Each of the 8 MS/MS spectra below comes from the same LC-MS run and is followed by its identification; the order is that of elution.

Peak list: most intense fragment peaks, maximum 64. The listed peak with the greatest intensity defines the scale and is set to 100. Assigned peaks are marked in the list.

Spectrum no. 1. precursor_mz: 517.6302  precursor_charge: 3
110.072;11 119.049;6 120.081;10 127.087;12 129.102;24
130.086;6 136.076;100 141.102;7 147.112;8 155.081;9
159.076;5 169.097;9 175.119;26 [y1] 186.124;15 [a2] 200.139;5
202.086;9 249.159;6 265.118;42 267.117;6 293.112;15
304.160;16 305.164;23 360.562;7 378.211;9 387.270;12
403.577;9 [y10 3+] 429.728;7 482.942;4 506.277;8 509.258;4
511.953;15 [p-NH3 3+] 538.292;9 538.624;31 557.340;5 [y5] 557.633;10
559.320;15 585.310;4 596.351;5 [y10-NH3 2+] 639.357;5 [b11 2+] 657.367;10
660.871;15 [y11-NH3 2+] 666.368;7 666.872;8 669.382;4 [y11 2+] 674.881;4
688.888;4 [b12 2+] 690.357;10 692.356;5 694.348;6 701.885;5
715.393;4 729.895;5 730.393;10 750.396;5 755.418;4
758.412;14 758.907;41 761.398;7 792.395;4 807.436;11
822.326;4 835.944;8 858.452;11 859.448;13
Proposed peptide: NVEERPRLPSVVR 0.90
Modified residues: none
Chemical formula: C66H115N23O20
Precursor mass error: -0.1 ppm

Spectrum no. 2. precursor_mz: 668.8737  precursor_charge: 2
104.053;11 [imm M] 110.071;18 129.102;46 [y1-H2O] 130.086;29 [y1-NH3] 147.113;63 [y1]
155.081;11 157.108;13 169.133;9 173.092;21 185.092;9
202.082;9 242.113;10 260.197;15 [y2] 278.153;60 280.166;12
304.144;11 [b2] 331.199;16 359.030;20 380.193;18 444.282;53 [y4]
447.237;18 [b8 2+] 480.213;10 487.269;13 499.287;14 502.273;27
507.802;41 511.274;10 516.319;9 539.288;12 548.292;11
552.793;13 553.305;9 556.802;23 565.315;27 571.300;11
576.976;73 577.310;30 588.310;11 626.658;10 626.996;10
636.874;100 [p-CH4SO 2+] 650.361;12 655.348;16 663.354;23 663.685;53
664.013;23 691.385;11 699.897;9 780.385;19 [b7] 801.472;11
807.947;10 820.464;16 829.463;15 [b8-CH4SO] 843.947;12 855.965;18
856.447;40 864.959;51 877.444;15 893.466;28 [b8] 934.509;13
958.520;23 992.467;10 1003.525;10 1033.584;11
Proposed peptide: RM(ox)PPPANLPSLK 0.90
Modified residues: oxidation on M2
Chemical formula: C59H101N17O16S
Precursor mass error: -0.3 ppm

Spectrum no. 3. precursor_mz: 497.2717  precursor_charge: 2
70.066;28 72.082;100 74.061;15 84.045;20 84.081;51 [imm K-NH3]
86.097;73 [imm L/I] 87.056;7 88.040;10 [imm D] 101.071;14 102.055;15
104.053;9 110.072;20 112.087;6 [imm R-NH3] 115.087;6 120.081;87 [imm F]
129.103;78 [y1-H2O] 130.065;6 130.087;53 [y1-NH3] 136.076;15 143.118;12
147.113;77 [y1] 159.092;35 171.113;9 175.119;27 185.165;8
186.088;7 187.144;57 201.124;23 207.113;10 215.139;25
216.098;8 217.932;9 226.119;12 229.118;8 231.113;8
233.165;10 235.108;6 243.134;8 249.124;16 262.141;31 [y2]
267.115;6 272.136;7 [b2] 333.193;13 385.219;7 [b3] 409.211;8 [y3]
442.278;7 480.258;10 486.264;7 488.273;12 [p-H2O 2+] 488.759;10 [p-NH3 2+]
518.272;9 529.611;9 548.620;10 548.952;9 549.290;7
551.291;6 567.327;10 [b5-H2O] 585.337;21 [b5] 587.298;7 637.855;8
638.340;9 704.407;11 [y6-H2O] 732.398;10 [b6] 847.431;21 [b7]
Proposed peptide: RDILSFDK 0.99
Modified residues: none
Chemical formula: C44H72N12O14
Precursor mass error: -0.2 ppm

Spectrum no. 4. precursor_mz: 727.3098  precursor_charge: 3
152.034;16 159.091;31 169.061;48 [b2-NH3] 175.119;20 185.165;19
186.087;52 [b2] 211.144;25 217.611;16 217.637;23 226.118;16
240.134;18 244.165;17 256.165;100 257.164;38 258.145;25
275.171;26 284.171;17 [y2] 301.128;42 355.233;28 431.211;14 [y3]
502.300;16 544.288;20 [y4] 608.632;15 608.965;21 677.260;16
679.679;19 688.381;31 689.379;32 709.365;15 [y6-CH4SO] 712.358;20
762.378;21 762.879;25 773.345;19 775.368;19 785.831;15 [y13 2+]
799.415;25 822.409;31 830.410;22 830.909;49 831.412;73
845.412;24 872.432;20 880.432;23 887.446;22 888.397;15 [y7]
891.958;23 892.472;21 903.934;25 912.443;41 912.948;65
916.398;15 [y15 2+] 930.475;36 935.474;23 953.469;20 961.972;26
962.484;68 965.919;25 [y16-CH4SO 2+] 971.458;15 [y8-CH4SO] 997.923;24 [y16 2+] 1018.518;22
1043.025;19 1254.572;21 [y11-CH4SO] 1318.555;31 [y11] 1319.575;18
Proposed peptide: GQYNFDHPDAFDNDLM(ox)HK 0.90
Modified residues: oxidation on M16
Chemical formula: C95H130N26O32S
Precursor mass error: +0.5 ppm
Likely co-fragmented peptide: AAIVYHTKEM(ox)ESIWNLQK/3 at m/z 726.37, with 256.165: b3, 275.171: y2, 355.233: b4, 502.300: y4, 688.381: y5

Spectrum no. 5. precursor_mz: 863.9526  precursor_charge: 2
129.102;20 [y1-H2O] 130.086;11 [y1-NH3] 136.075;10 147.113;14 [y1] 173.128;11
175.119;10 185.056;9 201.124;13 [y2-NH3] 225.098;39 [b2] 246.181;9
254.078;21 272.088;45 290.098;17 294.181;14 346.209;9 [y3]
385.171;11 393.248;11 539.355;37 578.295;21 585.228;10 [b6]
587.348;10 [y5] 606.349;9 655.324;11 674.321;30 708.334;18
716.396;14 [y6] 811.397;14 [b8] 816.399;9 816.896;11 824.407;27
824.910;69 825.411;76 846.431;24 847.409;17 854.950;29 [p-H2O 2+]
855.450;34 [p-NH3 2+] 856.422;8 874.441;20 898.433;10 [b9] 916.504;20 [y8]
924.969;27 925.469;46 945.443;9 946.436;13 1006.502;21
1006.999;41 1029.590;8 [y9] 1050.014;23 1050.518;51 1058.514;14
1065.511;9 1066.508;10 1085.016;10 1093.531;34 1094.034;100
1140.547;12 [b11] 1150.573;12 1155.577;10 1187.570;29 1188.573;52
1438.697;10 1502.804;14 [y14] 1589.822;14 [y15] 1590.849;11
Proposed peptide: HSSTGDLLSIELQQAK 0.99
Modified residues: none
Chemical formula: C73H123N21O27
Precursor mass error: +0.5 ppm

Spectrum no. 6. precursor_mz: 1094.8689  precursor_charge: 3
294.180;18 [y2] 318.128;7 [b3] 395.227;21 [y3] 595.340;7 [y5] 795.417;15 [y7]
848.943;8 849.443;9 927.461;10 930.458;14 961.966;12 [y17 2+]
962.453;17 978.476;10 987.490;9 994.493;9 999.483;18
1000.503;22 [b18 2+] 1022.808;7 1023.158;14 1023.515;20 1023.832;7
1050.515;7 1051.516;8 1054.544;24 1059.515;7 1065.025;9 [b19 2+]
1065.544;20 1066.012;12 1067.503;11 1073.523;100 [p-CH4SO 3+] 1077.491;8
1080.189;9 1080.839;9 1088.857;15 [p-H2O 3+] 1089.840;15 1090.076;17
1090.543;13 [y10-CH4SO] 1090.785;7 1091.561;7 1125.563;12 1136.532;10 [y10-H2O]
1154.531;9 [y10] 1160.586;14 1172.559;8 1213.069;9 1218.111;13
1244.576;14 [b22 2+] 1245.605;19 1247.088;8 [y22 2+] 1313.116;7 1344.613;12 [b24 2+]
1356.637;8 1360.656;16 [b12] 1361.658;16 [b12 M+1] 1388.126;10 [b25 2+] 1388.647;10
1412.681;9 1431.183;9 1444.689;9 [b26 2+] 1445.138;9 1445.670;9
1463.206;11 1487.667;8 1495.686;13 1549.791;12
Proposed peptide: TDTLFVLPSRDDATPVRDEPM(ox)DAESITFK 0.90
Modified residues: oxidation on M21
Chemical formula: C142H224N36O51S
Precursor mass error: +2.6 ppm

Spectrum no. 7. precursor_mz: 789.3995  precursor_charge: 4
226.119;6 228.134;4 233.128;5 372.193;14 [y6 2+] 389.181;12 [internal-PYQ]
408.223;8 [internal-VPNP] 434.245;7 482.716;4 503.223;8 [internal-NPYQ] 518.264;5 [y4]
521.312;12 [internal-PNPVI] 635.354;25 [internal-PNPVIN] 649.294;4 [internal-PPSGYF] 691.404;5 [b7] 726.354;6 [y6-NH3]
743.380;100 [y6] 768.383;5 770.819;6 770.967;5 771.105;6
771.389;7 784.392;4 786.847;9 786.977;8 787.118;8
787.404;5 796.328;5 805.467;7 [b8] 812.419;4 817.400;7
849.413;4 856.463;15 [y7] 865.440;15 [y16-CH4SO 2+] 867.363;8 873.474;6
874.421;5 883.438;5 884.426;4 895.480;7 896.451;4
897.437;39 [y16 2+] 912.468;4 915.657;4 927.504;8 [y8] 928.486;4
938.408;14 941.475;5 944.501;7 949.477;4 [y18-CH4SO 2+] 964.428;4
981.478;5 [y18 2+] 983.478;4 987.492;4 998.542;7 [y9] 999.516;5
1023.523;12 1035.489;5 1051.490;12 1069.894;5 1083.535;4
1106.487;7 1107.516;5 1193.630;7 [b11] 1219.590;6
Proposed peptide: AVPNPVINPYQPAPPSGYFM(ox)AAIPQTQNR 0.90
Modified residues: oxidation on M20
Chemical formula: C143H216N38O41S
Precursor mass error: -0.5 ppm

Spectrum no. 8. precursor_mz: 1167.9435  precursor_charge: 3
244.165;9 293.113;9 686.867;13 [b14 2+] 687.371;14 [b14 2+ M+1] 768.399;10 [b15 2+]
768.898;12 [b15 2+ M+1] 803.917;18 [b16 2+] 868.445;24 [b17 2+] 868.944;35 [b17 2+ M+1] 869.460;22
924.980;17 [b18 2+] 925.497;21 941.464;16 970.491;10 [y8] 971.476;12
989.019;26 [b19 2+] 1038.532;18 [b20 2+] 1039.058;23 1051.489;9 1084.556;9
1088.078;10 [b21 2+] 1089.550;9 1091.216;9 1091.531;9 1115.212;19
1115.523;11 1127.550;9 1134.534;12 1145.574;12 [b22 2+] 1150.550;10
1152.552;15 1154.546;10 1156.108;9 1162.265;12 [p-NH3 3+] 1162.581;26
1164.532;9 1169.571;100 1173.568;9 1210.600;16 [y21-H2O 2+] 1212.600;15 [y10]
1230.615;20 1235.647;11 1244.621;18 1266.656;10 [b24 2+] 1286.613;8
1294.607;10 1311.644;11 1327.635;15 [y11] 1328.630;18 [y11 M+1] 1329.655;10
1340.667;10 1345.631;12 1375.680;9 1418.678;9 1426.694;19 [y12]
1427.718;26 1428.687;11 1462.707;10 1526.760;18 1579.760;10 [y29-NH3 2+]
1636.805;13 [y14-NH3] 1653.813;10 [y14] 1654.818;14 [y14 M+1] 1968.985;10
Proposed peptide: RGLPQLGTLGAGNHYAEIQVVDEIFNEYAAKK 0.90
Modified residues: none
Chemical formula: C157H245N43O48
Precursor mass error: +1.0 ppm

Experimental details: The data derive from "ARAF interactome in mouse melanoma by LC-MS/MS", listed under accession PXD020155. The sample analysed here came from Mus musculus. Protein cleavage by trypsin. Recorded with HCD fragmentation (instrument: Q Exactive HF-X).